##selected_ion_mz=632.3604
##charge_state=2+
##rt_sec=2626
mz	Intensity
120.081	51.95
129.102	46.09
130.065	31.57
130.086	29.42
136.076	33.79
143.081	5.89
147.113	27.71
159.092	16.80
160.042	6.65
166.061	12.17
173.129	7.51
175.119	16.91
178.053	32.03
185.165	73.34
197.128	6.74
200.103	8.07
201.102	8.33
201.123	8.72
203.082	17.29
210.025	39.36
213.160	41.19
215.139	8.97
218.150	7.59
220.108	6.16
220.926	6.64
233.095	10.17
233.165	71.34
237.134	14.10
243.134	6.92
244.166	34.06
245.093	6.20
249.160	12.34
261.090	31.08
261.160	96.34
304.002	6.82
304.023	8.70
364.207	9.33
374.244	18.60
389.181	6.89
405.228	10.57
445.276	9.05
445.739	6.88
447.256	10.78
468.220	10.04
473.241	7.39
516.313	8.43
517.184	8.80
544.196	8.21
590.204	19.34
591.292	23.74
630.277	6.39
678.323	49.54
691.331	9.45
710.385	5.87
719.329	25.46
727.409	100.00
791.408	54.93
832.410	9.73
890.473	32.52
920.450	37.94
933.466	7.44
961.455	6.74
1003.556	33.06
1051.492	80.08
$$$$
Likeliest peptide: IFLYPNAGQLK
Confidence: 99%
Competing matches: none
Precursor error: +3.1 ppm
Matched intensity: 40%
Bond coverage: 6 of 10
Protein's organism: Homo sapiens
Residues whose order the peaks leave open: I1-F2, P5-N6, G8-L10
Fragment assignments:
147.113 → y1
445.276 → y4
516.313 → y5
727.409 → y7
364.207 → y7 2+
890.473 → y8
445.739 → y8 2+
1003.556 → y9
261.160 → b2
374.244 → b3
129.102 → y1-H2O
130.086 → y1-NH3
710.385 → y7-NH3
233.165 → a2
468.220 → internal-PNAGQ
120.081 → immonium F
136.076 → immonium Y
Probable co-eluting peptide: LVMELSGEMVR, 2+, precursor 632.33. Ions: y1 175.119, b2 213.160, y3 405.228, b4 473.241, y5 591.292, y6 678.323, y7 791.408, y8 920.450, y9 1051.492

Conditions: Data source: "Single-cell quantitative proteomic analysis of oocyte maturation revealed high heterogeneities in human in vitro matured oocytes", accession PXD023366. Species sampled: Homo sapiens. Experimental condition: material: oocyte (single cell); time: germinal vesicle stage; treatment: none (immature). Enzymatic digestion was performed using trypsin. MS2 spectra: HCD, acquired on Q Exactive HF.